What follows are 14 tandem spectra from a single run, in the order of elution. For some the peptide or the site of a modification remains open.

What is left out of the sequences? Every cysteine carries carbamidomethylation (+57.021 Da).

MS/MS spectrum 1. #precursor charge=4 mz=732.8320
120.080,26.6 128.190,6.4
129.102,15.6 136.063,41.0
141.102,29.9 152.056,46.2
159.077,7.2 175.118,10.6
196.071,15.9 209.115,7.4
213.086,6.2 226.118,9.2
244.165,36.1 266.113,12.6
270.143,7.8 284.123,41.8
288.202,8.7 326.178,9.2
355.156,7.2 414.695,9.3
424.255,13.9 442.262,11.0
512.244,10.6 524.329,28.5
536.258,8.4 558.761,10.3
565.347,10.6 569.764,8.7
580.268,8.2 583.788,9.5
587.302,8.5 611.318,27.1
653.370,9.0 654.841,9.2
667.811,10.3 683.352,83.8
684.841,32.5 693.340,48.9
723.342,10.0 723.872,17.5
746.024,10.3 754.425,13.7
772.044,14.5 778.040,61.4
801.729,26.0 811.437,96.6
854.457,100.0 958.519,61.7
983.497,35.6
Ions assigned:
120.080  F immonium
175.118  y1+
284.123  int DAP
288.202  y2+
524.329  y4+
587.302  y10++
653.370  y5+
693.340  y12++
754.425  y6+
778.040  y20+++
801.729  y21+++
811.437  y7+
958.519  y8+
Putative peptide: GS[+79.9663]SVDAPPRPCHTTPDSQFGTEHVLR
Chance of being right: 35%
Other candidates: GSS[+79.9663]VDAPPRPCHTTPDSQFGTEHVLR (25%); GSSVDAPPRPCHTT[+79.9663]PDSQFGTEHVLR (20%); GSSVDAPPRPCHT[+79.9663]TPDSQFGTEHVLR (5%)
From protein: Extended synaptotagmin-1 (ESYT1, Q9BSJ8)
Neutral mass: 2927.299 Da

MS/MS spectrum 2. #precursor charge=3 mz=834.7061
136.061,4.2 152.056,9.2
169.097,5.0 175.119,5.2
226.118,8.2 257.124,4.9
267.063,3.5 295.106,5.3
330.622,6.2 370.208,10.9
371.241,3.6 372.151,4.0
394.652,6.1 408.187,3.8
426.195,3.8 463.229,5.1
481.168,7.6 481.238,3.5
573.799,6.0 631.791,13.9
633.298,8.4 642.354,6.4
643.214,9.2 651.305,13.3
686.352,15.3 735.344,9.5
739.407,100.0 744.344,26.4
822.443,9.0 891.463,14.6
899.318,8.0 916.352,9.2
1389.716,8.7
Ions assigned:
169.097  int PA
175.119  y1+
226.118  int PAG
257.124  int QQ
370.208  y7++
371.241  y3+
372.151  b3+
481.238  int PAGPGT
631.791  y12++
642.354  y6+
643.214  b6-NH3+
735.344  y15-H2O++
739.407  y7+
744.344  y15++
822.443  y8-H3PO4+
916.352  b8+
1389.716  y15-H3PO4+
Putative peptide: QENCGAQQVPAGPGTST[+79.9663]PPSSPVR
Chance of being right: 75%
Other candidates: QENCGAQQVPAGPGTS[+79.9663]TPPSSPVR (10%); QENCGAQQVPAGPGT[+79.9663]STPPSSPVR (5%)
From protein: tRNA-dihydrouridine(47) synthase [NAD(P)(+)]-like (DUS3L, Q96G46)
Neutral mass: 2501.096 Da

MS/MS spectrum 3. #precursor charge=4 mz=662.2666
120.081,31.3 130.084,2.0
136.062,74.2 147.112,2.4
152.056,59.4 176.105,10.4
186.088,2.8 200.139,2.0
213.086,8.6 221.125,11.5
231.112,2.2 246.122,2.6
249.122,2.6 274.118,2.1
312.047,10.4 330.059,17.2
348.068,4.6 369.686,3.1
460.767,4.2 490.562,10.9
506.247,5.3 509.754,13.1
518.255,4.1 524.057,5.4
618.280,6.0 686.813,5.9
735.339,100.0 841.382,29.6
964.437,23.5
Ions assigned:
120.081  F immonium
213.086  int DP
221.125  a2+
231.112  b2-H2O+
249.122  b2+
490.562  y12+++
506.247  int DPHR
518.255  y4+
618.280  y10++
686.813  y11++
735.339  y12++
841.382  y14++
964.437  y8+
Putative peptide: FTGS[+79.9663]FDDDPDPHRDPYGEEVDR
Chance of being right: 80%
Other candidates: FT[+79.9663]GSFDDDPDPHRDPYGEEVDR (5%)
From protein: Protein transport protein Sec16A (SEC16A, O15027)
Neutral mass: 2645.037 Da

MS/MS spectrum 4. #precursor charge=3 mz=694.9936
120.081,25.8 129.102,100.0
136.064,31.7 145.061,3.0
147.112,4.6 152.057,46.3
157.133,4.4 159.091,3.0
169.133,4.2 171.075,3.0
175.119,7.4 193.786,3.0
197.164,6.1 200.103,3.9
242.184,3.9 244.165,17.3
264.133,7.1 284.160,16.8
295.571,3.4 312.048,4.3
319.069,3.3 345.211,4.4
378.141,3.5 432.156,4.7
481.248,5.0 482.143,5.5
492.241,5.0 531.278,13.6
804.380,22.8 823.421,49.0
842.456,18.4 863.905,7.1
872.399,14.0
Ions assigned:
120.081  F immonium
129.102  y1-H2O+
147.112  y1+
242.184  b2+
244.165  y2+
345.211  y3+
531.278  y5+
842.456  y8+
872.399  y16-H3PO4++
Putative peptide: KIPVFHNGS[+79.9663]T[+79.9663]PTLGETPK
Chance of being right: 90%
Elemental formula: C87H141N23O32P2
Share of listed intensity explained: 44%
From protein: Sodium bicarbonate cotransporter 3 (SLC4A7, Q9Y6M7)
Neutral mass: 2081.959 Da

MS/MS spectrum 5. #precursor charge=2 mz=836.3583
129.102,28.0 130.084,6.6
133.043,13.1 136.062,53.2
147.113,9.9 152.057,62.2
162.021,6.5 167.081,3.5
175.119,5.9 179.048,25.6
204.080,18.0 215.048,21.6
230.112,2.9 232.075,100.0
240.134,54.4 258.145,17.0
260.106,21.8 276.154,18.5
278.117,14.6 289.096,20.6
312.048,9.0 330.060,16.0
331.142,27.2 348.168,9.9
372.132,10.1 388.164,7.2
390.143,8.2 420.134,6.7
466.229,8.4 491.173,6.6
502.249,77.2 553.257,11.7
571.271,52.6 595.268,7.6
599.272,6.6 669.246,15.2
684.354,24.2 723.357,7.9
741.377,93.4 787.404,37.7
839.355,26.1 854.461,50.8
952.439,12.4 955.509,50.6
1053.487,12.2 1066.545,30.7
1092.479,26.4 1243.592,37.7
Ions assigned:
129.102  y1-H2O+
130.084  y1-NH3+
133.043  C(cam) immonium
147.113  y1+
204.080  a2+
230.112  int QT
232.075  b2+
258.145  y2-H2O+
260.106  int CV
276.154  y2+
289.096  int CQ
331.142  b3+
372.132  int CQT-H2O
388.164  int VCQ
390.143  int CQT
420.134  int CVC
491.173  b4+
502.249  y4+
571.271  y5-H3PO4+
669.246  y5+
684.354  y6-H3PO4+
741.377  y7-H3PO4+
839.355  y7+
854.461  y8-H3PO4+
952.439  y8+
955.509  y9-H3PO4+
1053.487  y9+
1243.592  y11-H3PO4+
Putative peptide: ACVCQTLGIS[+79.9663]PEEK
Chance of being right: 99%
Elemental formula: C65H111N18O27PS2
Share of listed intensity explained: 65%
From protein: Structural maintenance of chromosomes flexible hinge domain-containing protein 1 (SMCHD1, A6NHR9)
Neutral mass: 1670.702 Da

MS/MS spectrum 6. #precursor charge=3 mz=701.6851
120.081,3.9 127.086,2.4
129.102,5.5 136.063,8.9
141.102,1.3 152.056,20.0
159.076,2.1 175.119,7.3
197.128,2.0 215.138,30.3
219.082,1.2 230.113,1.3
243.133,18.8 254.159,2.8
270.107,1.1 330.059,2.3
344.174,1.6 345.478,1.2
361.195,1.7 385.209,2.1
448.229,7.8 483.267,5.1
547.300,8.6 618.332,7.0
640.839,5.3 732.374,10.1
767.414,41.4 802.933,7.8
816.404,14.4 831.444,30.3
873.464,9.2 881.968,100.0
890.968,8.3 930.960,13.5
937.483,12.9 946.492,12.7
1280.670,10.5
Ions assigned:
159.076  int TG
175.119  y1+
215.138  a2+
230.113  int TGA
243.133  b2+
254.159  int PR
344.174  y2-NH3+
361.195  y2+
448.229  y3+
547.300  y4+
618.332  y5+
640.839  y12-H3PO4++
732.374  y6+
767.414  y14-H3PO4++
802.933  y15-H3PO4++
816.404  y14++
831.444  y16-H3PO4++
881.968  y17-H3PO4++
930.960  y17++
946.492  y18-H3PO4++
1280.670  y12-H3PO4+
Putative peptide: LETGAPRPPAT[+79.9663]VTNAVSWR
Chance of being right: 70%
Other candidates: LETGAPRPPATVT[+79.9663]NAVSWR (25%)
From protein: AP-1 complex subunit mu-1 (AP1M1, Q9BXS5)
Neutral mass: 2102.033 Da

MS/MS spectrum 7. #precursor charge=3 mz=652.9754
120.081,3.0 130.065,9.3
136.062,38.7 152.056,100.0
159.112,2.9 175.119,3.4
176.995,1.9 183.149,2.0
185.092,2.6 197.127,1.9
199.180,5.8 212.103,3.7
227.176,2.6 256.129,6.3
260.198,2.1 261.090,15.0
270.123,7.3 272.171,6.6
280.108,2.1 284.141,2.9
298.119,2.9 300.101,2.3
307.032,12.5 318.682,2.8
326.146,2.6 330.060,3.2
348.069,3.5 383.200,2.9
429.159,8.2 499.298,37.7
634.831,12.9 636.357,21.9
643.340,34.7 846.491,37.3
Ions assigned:
175.119  y1+
212.103  int NP
261.090  int ME
270.123  a2+
280.108  b2-H2O+
298.119  b2+
318.682  y5++
326.146  int NPN
429.159  b3+
499.298  y4+
634.831  y11-NH3++
636.357  y5+
643.340  y11++
846.491  y7+
Putative peptide: [-17.0265]-QWMENPNNNPIHPNLR
Chance of being right: 90%
Elemental formula: C85H125N27O25S
Share of listed intensity explained: 47%
From protein: Aminopeptidase N (ANPEP, P15144)
Neutral mass: 1955.904 Da

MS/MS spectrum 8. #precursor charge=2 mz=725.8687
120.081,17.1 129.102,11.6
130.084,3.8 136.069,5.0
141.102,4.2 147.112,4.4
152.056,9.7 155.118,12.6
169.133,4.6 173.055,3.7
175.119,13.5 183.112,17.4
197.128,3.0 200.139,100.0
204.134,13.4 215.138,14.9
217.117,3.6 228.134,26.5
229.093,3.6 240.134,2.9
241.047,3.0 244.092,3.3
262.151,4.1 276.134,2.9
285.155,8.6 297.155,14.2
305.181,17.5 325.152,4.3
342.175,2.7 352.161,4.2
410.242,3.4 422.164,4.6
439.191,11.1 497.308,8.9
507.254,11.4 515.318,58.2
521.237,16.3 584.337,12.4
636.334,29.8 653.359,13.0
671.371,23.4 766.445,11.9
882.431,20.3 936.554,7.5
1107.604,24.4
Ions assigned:
129.102  y1-H2O+
130.084  y1-NH3+
147.112  y1+
197.128  int LT-H2O
200.139  a2+
204.134  y2+
215.138  int LT
228.134  b2+
229.093  int GNG
285.155  b3+
305.181  y3+
342.175  int IGNG
439.191  b5-NH3+
497.308  y5-H2O+
515.318  y5+
584.337  y6-H3PO4+
671.371  y7-H3PO4+
882.431  y8+
Putative peptide: NIGNGIISS[+79.9663]PLTGK
Chance of being right: 95%
Elemental formula: C59H104N17O23P
Share of listed intensity explained: 58%
From protein: Ubiquitin carboxyl-terminal hydrolase 36 (USP36, Q9P275)
Neutral mass: 1449.723 Da

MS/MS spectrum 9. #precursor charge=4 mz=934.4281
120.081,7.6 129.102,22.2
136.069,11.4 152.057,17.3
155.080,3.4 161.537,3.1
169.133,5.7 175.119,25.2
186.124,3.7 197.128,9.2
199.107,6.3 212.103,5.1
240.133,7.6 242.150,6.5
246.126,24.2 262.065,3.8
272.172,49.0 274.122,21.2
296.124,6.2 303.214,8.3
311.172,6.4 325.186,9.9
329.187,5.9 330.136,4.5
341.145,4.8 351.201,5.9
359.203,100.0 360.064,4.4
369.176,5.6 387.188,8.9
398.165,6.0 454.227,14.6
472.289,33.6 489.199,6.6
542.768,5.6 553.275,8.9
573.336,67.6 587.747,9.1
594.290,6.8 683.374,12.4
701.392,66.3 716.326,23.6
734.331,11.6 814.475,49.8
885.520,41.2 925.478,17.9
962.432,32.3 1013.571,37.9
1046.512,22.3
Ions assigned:
155.080  int PG
169.133  int PV-CO
175.119  y1+
197.128  int PV
240.133  b2-H2O+
242.150  int LQ
272.172  y2+
325.186  int PVQ
351.201  y6++
359.203  y3+
369.176  b3-H2O+
387.188  b3+
398.165  int PGEN
454.227  int PVQE
472.289  y4+
573.336  y5+
683.374  y6-H2O+
701.392  y6+
716.326  b6-H2O+
734.331  b6+
814.475  y7+
885.520  y8+
962.432  b8+
1013.571  y9+
Putative peptide: EKEPSYPMPVQETQAPES[+79.9663]PGENSEQALQTLSPR
Chance of being right: 70%
Other candidates: EKEPSYPMPVQET[+79.9663]QAPESPGENSEQALQTLSPR (15%); EKEPSYPMPVQETQAPESPGENS[+79.9663]EQALQTLSPR (5%)
From protein: Mitochondrial antiviral-signaling protein (MAVS, Q7Z434)
Neutral mass: 3733.683 Da

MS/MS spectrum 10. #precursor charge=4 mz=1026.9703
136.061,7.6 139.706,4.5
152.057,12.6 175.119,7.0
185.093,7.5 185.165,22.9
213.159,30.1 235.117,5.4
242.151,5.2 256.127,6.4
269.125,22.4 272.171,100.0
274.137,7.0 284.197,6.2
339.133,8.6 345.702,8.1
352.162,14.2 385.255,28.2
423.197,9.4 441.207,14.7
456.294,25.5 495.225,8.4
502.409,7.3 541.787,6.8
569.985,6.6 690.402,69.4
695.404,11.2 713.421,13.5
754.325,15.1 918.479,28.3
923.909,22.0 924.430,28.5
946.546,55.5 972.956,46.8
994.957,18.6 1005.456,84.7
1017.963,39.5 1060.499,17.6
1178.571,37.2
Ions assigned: -
Putative peptide: unassigned
Neutral mass: 4103.852 Da

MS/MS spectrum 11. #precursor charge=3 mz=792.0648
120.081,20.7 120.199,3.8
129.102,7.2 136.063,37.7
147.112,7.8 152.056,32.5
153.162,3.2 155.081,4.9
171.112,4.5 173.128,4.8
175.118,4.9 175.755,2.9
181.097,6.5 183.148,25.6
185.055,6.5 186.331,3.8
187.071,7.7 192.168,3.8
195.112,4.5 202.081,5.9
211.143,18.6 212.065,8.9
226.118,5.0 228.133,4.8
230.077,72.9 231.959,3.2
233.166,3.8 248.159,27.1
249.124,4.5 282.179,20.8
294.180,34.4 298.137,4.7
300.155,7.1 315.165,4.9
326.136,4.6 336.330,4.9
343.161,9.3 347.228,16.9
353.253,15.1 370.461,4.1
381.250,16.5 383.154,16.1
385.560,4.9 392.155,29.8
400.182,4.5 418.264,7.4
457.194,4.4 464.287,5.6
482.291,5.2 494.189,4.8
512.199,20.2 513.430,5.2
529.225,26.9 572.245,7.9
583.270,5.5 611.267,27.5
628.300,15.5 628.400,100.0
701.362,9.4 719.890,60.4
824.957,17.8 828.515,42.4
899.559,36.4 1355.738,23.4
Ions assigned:
129.102  y1-H2O+
147.112  y1+
171.112  int LG
183.148  int PL-CO
187.071  int GE
202.081  a2+
211.143  int PL
212.065  b2-H2O+
228.133  int NL
230.077  b2+
248.159  y2+
282.179  int PLA
300.155  int LGE
315.165  a3+
326.136  b3-NH3+
343.161  b3+
347.228  y3+
381.250  int PLAV
383.154  b4-NH3+
392.155  int PLT[+79.9663]
400.182  b4+
418.264  y4+
457.194  int PTEE
512.199  b5-NH3+
529.225  b5+
611.267  b6-NH3+
628.300  b6+
628.400  y6+
719.890  y14-H3PO4++
824.957  y16-H3PO4++
828.515  y8+
899.559  y9+
1355.738  y13+
Putative peptide: DNLGEVPLT[+79.9663]PTEEASLPLAVTK
Chance of being right: 98%
Elemental formula: C101H169N24O39P
Share of listed intensity explained: 72%
From protein: Neurobeachin-like protein 2 (NBEAL2, Q6ZNJ1)
Neutral mass: 2373.173 Da

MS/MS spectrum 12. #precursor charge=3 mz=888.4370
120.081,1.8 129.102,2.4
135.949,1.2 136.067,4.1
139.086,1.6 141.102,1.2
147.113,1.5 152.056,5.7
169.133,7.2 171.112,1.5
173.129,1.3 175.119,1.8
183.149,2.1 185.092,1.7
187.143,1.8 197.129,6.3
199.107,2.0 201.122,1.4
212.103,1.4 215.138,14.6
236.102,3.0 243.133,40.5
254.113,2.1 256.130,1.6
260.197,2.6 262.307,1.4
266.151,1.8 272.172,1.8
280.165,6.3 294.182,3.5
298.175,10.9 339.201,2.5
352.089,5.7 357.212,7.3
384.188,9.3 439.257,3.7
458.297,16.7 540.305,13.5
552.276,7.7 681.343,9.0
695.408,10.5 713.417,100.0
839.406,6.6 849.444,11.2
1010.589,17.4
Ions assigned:
129.102  y1-H2O+
147.113  y1+
169.133  int PV-CO
171.112  int PT-CO
173.129  int SI-CO
185.092  int PS
197.129  int PV
199.107  int PT
201.122  int SI
215.138  a2+
243.133  b2+
256.130  int PTG
260.197  y2+
280.165  int PSI-H2O
298.175  int PSI
352.089  int PSS[+79.9663]
357.212  y7++
384.188  int PTGQ
439.257  int EIPV
458.297  y4+
540.305  y11-H3PO4++
681.343  y13++
695.408  y7-H2O+
713.417  y7+
1010.589  y10+
Putative peptide: IEIPVT[+79.9663]PTGQSVPSS[+79.9663]PSIPGTPTLK
Chance of being right: 50%
Other candidates: IEIPVTPTGQS[+79.9663]VPSS[+79.9663]PSIPGTPTLK (25%); IEIPVT[+79.9663]PTGQSVPS[+79.9663]SPSIPGTPTLK (5%); none of these (20%)
Neutral mass: 2662.289 Da

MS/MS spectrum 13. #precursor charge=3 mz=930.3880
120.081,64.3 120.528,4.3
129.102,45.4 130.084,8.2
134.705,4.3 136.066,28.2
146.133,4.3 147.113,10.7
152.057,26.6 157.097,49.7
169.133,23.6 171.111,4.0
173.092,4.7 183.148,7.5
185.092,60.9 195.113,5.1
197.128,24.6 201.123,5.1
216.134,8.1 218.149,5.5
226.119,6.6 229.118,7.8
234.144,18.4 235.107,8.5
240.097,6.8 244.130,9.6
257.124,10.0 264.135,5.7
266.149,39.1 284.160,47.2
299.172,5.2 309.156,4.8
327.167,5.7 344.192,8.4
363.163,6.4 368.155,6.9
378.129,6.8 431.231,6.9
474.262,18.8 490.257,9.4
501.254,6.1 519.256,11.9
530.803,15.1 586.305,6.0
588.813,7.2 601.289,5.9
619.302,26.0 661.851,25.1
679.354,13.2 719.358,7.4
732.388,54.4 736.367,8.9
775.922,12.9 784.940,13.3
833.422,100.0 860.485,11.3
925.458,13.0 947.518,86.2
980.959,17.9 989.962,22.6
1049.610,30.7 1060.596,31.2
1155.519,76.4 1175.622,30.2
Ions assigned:
120.081  F immonium
129.102  y1-H2O+
130.084  y1-NH3+
147.113  y1+
157.097  a2+
169.133  int PV-CO
173.092  y3-NH3++
185.092  b2+
197.128  int PV
201.123  int IS
216.134  y2-H2O+
229.118  int DL
234.144  y2+
257.124  int QQ
266.149  b3-H2O+
284.160  b3+
344.192  y3-H2O+
378.129  int DFD
431.231  b4+
474.262  y8++
490.257  y4+
530.803  y9++
601.289  y5-H2O+
619.302  y5+
661.851  y11++
719.358  y12++
732.388  y6+
833.422  y14++
860.485  y7+
925.458  y16-H3PO4++
947.518  y8+
989.962  y17-H3PO4++
1060.596  y9+
1175.622  y10+
Putative peptide: SPVFS[+79.9663]DEDS[+79.9663]DLDFDISKLEQQSK
Chance of being right: 98%
Elemental formula: C113H175N27O51P2
Share of listed intensity explained: 72%
From protein: U3 small nucleolar ribonucleoprotein protein MPP10 (MPHOSPH10, O00566)
Neutral mass: 2788.142 Da

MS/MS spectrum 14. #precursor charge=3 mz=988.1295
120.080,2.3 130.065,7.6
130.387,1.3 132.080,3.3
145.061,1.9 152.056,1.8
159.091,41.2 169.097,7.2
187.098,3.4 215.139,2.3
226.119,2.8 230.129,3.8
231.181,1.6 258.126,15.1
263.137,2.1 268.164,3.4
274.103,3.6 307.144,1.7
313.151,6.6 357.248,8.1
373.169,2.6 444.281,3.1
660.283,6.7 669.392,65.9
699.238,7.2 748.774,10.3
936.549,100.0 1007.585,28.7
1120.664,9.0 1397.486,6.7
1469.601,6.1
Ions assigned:
145.061  b2+
159.091  W immonium
169.097  int AP
226.119  int PQ
268.164  int PAV
274.103  b3+
313.151  int PQS
357.248  y3+
373.169  b4+
444.281  y4+
660.283  b7+
669.392  y6+
936.549  y9+
1007.585  y10+
1120.664  y11+
Putative peptide: SGEVDATSDQEES[+79.9663]VAWALAPAVPQSPLK
Chance of being right: 50%
Other candidates: SGEVDATS[+79.9663]DQEESVAWALAPAVPQSPLK (35%); none of these (15%)
From protein: Holliday junction recognition protein (HJURP, Q8NCD3)
Neutral mass: 2961.367 Da

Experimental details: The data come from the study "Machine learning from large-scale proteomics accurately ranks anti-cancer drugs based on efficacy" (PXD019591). Sample source (organism): Homo sapiens. The protease here was trypsin. Instrument used: Q Exactive Plus.